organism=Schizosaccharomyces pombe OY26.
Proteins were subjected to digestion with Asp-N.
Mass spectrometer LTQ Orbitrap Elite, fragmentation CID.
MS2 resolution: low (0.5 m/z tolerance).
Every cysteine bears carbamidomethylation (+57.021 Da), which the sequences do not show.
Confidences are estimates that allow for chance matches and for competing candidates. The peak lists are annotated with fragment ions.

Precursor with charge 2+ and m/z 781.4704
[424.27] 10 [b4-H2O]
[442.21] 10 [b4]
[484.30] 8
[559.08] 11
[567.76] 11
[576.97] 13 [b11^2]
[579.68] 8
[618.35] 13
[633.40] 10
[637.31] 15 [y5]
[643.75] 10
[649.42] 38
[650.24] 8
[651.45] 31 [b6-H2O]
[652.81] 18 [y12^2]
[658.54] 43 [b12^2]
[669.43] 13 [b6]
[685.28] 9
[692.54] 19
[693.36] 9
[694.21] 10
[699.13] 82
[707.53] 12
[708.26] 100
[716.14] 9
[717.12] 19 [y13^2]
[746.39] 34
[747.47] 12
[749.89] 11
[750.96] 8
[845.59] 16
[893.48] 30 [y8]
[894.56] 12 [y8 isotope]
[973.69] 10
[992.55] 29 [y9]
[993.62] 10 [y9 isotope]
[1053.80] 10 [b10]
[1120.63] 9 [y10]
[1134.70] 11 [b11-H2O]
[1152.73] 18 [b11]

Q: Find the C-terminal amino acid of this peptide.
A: E, glutamate.

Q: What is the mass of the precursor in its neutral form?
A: From (m/z − 1.00728) × 2 we get 1560.926 Da.

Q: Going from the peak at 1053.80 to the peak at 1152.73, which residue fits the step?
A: That is a gap of 98.93, so it matches valine (V) (residue mass 99.07).

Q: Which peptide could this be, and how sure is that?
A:
- EKALKVGAKKVYVE: 0.99

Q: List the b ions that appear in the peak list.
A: b4, b6, b10, b11 and b12.

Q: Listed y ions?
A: y5, y8, y9, y10, y12 and y13.

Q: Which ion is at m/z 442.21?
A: m/z: 442.21 | Ion: b4 | Description: the first 4 residues (EKAL), charge 1+

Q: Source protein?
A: Argininosuccinate synthase (arg12, O94354), residues 50 to 63.